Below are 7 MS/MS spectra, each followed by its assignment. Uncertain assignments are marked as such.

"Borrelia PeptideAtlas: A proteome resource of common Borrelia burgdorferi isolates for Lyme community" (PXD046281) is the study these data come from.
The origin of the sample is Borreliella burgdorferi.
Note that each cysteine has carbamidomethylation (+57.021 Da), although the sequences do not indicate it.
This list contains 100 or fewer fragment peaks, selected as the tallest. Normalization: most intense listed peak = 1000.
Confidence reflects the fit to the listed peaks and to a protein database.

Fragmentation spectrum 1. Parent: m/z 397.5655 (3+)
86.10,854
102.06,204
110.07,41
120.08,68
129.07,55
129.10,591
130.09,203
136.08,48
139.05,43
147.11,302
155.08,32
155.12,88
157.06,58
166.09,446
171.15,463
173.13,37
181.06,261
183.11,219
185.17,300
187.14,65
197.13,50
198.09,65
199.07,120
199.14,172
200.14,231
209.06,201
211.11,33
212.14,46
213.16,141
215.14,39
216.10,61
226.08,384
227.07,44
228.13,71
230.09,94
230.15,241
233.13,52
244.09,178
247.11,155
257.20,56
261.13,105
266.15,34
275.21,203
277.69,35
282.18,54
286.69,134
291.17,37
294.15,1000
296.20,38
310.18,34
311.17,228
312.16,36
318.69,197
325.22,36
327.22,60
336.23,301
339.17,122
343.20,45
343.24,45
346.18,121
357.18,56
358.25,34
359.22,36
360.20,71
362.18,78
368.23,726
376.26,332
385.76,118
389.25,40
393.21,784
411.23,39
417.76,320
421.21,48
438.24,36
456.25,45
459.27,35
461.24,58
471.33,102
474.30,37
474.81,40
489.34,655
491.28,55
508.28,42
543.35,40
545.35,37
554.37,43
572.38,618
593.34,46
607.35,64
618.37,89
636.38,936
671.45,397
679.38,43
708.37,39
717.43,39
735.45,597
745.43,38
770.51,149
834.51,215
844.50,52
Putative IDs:
1) ENIVVM[+15.9949]LTKK: 99%
Theoretical neutral mass: 1189.6740 Da | Precursor mass error: +0.5 ppm | Intensity explained: 71% | Bonds covered: 8 of 9
What each peak is:
m/z 636.38: y5
m/z 86.10: L/I immonium
m/z 368.23: y6²⁺
m/z 489.34: y4
m/z 572.38: y5-CH4SO
m/z 735.45: y6
m/z 129.10: y1-H2O
m/z 171.15: int. VV-CO
m/z 671.45: y6-CH4SO
m/z 226.08: b2-H2O
m/z 376.26: y3
m/z 417.76: y7²⁺
m/z 147.11: y1
m/z 336.23: y6-CH4SO²⁺
m/z 185.17: int. IV-CO
m/z 230.15: int. TK
m/z 200.14: int. NI-CO
m/z 834.51: y7
m/z 102.06: a1
m/z 130.09: y1-NH3
m/z 275.21: y2
m/z 318.69: y5²⁺
m/z 244.09: b2
m/z 199.14: int. VV
m/z 247.11: int. VM[+15.9949]
m/z 770.51: y7-CH4SO
m/z 213.16: int. IV
m/z 286.69: y5-CH4SO²⁺
m/z 339.17: b3-H2O
m/z 346.18: int. VVM[+15.9949]
m/z 385.76: y7-CH4SO²⁺
m/z 261.13: int. M[+15.9949]L
m/z 471.33: y4-H2O
m/z 618.37: y5-H2O
m/z 362.18: int. M[+15.9949]LT
m/z 228.13: int. NI
m/z 360.20: int. VM[+15.9949]L
m/z 187.14: int. LT-CO
m/z 216.10: a2
m/z 461.24: int. VM[+15.9949]LT
m/z 257.20: y2-H2O
m/z 357.18: b3
m/z 233.13: int. M[+15.9949]L-CO
m/z 197.13: int. LT-H2O
m/z 212.14: int. TK-H2O
m/z 343.24: int. LTK
m/z 456.25: b4
m/z 227.07: b2-NH3
m/z 474.81: y8²⁺ M+1
m/z 215.14: int. LT
m/z 717.43: y6-H2O
m/z 474.30: y8²⁺
m/z 438.24: b4-H2O
m/z 325.22: int. LTK-H2O
m/z 459.27: int. IVVM[+15.9949]
m/z 310.18: y5-NH3²⁺
m/z 358.25: y3-H2O

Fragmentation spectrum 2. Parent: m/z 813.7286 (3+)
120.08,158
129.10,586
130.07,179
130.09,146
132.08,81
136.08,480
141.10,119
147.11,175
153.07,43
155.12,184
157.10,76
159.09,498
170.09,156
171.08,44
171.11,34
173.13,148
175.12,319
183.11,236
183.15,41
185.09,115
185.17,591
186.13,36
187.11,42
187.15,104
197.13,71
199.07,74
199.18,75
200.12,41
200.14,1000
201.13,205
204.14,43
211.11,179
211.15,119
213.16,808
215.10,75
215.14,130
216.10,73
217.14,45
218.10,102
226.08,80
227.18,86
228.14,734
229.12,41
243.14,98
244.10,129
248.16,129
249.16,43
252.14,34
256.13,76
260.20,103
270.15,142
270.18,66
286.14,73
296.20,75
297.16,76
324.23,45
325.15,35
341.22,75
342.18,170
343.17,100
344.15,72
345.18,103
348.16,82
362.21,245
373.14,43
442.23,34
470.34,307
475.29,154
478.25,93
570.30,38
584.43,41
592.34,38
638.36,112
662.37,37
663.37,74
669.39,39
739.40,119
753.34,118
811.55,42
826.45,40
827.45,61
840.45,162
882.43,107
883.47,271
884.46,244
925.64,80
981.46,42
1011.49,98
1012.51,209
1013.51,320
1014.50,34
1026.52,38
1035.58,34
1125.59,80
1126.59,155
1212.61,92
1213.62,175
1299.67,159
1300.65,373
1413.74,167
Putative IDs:
1) NLNIDVELEN[+0.9840]EEWTTYLNTK: 65%
2) NLNIDVELENEEWTTYLNTK via the M+1 peak: 30%
What each peak is for the first candidate:
m/z 200.14: a2
m/z 228.14: b2
m/z 129.10: y1-H2O
m/z 159.09: W immonium
m/z 136.08: Y immonium
m/z 362.21: y3
m/z 211.11: b2-NH3
m/z 147.11: y1
m/z 342.18: b3
m/z 840.45: y7
m/z 475.29: y4
m/z 130.09: y1-NH3
m/z 248.16: y2
m/z 739.40: y6
m/z 638.36: y5
m/z 345.18: y3-NH3
m/z 343.17: int. NID
m/z 341.22: int. LNI
m/z 344.15: int. DVE
m/z 249.16: y2 M+1
m/z 325.15: b3-NH3
m/z 442.23: int. NIDV

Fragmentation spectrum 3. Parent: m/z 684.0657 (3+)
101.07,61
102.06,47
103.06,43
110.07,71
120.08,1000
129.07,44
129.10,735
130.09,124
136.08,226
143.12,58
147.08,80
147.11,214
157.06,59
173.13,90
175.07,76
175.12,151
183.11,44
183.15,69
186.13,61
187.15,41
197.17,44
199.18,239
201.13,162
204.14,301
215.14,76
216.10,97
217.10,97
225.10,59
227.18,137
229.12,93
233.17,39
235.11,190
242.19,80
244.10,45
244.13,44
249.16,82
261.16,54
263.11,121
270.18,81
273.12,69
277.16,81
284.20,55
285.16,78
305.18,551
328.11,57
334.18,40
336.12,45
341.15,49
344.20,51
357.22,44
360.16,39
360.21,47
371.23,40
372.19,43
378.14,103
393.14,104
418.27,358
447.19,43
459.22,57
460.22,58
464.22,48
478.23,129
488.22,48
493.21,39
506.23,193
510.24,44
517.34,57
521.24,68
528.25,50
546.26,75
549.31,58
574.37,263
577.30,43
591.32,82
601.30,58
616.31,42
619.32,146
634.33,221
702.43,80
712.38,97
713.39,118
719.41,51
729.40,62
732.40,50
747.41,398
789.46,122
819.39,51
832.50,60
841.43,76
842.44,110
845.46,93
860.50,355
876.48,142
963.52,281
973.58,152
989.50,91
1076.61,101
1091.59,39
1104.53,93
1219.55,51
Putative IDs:
1) IKN[+0.9840]GYGILIISSSQGVITGK via the M+1 peak: 99%
Theoretical neutral mass: 2048.1518 Da | Intensity explained: 52% | Bonds covered: 17 of 19
What each peak is:
m/z 129.10: y1-H2O
m/z 305.18: y3
m/z 747.41: b7
m/z 418.27: y4
m/z 860.50: b8
m/z 204.14: y2
m/z 963.52: y10
m/z 574.37: y6
m/z 136.08: Y immonium
m/z 634.33: b6
m/z 147.11: y1
m/z 201.13: y4-NH3²⁺
m/z 973.58: b9
m/z 876.48: y9
m/z 130.09: y1-NH3
m/z 789.46: y8
m/z 393.14: int. N[+0.9840]GYG
m/z 1076.61: y11
m/z 270.18: int. GVI
m/z 242.19: b2
m/z 702.43: y7
m/z 285.16: int. QGV
m/z 273.12: int. SQG
m/z 729.40: b7-H2O
m/z 101.07: Q immonium
m/z 186.13: y2-H2O
m/z 832.50: a8
m/z 549.31: a5
m/z 517.34: y5
m/z 284.20: int. GIL
m/z 719.41: a7
m/z 464.22: int. KN[+0.9840]GY
m/z 336.12: int. N[+0.9840]GY
m/z 357.22: b3
m/z 577.30: b5
m/z 372.19: int. SQGV
m/z 616.31: b6-H2O
m/z 334.18: int. YGI
m/z 371.23: int. GVIT
m/z 360.16: int. SSQG

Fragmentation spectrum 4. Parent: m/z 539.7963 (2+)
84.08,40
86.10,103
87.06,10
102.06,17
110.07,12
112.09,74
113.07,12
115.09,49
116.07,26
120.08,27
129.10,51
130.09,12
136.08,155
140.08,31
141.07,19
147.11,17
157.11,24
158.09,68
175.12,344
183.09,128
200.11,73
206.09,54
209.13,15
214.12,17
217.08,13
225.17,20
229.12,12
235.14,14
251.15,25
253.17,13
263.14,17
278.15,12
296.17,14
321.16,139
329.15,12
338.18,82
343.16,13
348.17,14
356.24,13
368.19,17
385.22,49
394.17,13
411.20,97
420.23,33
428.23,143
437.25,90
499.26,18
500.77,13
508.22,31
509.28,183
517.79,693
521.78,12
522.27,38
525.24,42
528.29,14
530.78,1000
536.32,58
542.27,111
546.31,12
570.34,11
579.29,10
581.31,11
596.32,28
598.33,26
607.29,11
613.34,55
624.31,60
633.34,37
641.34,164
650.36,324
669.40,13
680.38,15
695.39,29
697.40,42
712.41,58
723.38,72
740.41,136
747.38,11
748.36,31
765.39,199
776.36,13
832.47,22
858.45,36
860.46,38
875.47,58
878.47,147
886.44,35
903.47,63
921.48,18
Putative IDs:
1) [+42.0106]-RIDNVVYR via the M+2 peak: 90%
Theoretical neutral mass: 1075.5774 Da | Intensity explained: 32% | Bonds covered: 7 of 7
What each peak is:
m/z 175.12: y1
m/z 650.36: y5
m/z 765.39: y6
m/z 136.08: Y immonium
m/z 878.47: y7
m/z 321.16: y2-NH3
m/z 86.10: L/I immonium
m/z 437.25: y3
m/z 338.18: y2
m/z 112.09: R-NH3 immonium
m/z 158.09: y1-NH3
m/z 536.32: y4
m/z 860.46: y7-H2O
m/z 633.34: y5-NH3
m/z 420.23: y3-NH3
m/z 748.36: y6-NH3
m/z 157.11: y1-H2O
m/z 343.16: int. IDN
m/z 329.15: int. DNV
m/z 747.38: y6-H2O
m/z 87.06: N immonium

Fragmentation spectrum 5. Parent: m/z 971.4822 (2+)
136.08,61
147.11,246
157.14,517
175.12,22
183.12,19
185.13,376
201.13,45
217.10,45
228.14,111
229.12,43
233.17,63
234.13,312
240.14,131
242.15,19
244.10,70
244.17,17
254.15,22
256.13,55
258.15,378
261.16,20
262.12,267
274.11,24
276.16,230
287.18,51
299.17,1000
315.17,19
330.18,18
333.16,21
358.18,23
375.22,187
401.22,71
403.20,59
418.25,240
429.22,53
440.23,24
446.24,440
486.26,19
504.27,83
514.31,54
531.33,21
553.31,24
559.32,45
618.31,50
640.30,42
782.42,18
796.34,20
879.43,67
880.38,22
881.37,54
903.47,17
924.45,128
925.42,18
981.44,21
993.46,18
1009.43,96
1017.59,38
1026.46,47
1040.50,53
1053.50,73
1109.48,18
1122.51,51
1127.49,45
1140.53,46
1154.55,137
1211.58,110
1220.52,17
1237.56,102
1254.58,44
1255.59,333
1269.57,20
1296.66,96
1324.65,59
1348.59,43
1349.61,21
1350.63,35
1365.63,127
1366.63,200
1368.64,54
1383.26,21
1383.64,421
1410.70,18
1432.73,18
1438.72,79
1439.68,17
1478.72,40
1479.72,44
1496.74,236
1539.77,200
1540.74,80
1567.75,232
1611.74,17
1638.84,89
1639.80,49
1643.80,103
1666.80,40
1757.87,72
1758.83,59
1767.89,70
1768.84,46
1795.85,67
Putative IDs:
1) LSGKSSNIN[+0.9840]T[+79.9663]KILNN[+0.9840]EK: 35%
2) LSGKSSN[+0.9840]INT[+79.9663]KILNN[+0.9840]EK: 25%
3) LSGKSSNIN[+0.9840]T[+79.9663]KILN[+0.9840]NEK: 10%
4) LSGKSSN[+0.9840]INT[+79.9663]KILN[+0.9840]NEK: 10%
What each peak is for the first candidate:
m/z 258.15: b3
m/z 147.11: y1
m/z 276.16: y2
m/z 1366.63: y11-NH3 M+1
m/z 240.14: b3-H2O
m/z 1365.63: y11-NH3
m/z 1211.58: b11
m/z 1296.66: a12
m/z 1638.84: a15
m/z 1767.89: a16
m/z 1795.85: b16
m/z 1324.65: b12
m/z 1040.50: y8
m/z 618.31: y5
m/z 201.13: b2
m/z 1666.80: b15
m/z 183.12: b2-H2O

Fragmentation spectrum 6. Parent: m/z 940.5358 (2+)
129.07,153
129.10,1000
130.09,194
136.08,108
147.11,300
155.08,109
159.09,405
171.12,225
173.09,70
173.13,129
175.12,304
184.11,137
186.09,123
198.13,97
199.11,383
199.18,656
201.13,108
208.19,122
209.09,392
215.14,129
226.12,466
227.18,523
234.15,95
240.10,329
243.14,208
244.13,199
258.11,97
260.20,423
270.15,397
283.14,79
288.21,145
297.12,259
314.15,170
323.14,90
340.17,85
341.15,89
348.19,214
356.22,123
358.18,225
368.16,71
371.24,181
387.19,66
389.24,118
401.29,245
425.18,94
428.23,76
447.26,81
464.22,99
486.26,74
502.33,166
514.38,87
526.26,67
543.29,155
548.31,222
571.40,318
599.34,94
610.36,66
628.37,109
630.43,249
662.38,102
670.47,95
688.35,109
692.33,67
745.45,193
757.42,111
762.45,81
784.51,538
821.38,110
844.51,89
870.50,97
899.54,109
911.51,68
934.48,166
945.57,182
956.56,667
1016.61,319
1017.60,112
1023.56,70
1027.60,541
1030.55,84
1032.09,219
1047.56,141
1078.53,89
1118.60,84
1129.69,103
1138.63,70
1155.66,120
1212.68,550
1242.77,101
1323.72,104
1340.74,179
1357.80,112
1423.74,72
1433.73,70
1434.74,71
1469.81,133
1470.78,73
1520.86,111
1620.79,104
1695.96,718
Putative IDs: none found

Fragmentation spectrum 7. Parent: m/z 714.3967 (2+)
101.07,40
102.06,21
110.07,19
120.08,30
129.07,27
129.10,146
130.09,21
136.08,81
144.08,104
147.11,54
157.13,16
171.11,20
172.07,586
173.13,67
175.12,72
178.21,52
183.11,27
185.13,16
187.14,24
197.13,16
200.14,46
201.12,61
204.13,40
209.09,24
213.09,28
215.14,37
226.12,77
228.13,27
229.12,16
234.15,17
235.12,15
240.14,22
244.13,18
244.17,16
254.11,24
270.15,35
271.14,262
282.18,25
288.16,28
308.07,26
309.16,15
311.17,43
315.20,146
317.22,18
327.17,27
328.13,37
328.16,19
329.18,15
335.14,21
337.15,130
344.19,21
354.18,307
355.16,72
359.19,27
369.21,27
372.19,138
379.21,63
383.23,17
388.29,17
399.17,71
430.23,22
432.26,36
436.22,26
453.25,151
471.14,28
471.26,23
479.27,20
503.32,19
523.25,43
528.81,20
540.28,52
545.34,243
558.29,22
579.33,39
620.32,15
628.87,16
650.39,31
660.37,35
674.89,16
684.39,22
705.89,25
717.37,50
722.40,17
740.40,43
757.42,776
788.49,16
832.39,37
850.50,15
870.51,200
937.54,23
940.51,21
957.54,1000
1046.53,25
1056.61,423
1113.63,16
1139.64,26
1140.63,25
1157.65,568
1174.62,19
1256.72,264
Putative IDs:
1) [+42.0106]-Q[+0.9840]VTVSLPDIKER: 90%
Theoretical neutral mass: 1426.7668 Da | Precursor mass error: +8.5 ppm | Intensity explained: 53% | Bonds covered: 10 of 11
What each peak is:
m/z 957.54: y8
m/z 757.42: y6
m/z 1157.65: y10
m/z 1056.61: y9
m/z 1256.72: y11
m/z 545.34: y4
m/z 870.51: y7
m/z 175.12: y1
m/z 173.13: int. VT-CO
m/z 379.21: y6²⁺
m/z 201.12: int. VT
m/z 740.40: y6-NH3
m/z 579.33: y10²⁺
m/z 432.26: y3
m/z 660.37: y5
m/z 270.15: int. TVS-H2O
m/z 288.16: int. TVS
m/z 213.09: int. PD
m/z 183.11: int. VT-H2O
m/z 1139.64: y10-H2O
m/z 705.89: precursor-NH3²⁺
m/z 1140.63: y10-NH3
m/z 940.51: y8-NH3
m/z 102.06: E immonium
m/z 528.81: y9²⁺
m/z 479.27: y8²⁺
m/z 229.12: int. DI
m/z 628.87: y11²⁺